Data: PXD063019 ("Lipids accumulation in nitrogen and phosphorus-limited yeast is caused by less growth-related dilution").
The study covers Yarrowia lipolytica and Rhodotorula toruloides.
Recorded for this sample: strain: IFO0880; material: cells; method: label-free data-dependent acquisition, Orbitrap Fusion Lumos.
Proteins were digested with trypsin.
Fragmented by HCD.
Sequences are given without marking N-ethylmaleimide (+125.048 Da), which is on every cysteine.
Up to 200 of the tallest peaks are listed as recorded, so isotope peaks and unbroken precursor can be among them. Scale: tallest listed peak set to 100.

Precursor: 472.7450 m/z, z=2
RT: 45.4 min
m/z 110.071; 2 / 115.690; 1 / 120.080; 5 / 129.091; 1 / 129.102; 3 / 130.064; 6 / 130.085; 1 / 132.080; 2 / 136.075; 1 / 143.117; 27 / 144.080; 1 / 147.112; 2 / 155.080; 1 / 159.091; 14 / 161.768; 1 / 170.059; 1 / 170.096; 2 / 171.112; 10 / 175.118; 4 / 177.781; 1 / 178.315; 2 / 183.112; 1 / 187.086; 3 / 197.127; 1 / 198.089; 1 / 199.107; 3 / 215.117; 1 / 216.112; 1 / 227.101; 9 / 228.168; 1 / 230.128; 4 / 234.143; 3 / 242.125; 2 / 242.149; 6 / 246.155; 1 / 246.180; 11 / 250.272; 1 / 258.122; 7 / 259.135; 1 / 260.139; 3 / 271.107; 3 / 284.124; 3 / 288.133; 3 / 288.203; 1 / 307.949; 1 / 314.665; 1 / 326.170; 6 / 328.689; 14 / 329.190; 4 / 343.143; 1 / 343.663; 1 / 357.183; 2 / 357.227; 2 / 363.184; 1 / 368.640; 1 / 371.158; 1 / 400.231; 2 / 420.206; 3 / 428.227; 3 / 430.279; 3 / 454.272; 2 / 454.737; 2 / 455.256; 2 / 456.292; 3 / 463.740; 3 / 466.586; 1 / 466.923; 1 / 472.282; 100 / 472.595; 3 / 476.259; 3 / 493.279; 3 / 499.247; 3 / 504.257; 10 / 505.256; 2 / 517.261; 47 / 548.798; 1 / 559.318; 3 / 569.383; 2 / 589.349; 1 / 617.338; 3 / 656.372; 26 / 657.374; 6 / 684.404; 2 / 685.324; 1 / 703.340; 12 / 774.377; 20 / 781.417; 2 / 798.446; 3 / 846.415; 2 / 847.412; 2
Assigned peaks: 147.112 = y1 | 234.143 = y2 | 363.184 = y3 | 420.206 = y4 | 517.261 = y5 | 259.135 = y5^2 | 703.340 = y6 | 774.377 = y7 | 171.112 = b2 | 242.149 = b3 | 428.227 = b4 | 129.102 = y1-18 | 130.085 = y1-17 | 499.247 = y5-18 | 685.324 = y6-18 | 343.663 = y6-17^2 | 143.117 = a2 | 400.231 = a4 | 463.740 = precursor-18^2 | 155.080 = int. PG | 230.128 = int. AW-28 | 258.122 = int. AW | 284.124 = int. PGE | 159.091 = imm. W
Sequence: GIAWPGESK (confident, 99%)
Mods: none
Calculated mass: 943.4763 Da
Precursor mass error: -0.9 ppm
Backbone bonds with an ion: 7 of 8
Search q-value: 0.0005
Neutral mass: 943.475 Da
Order not fixed by the main ion series: G1-I2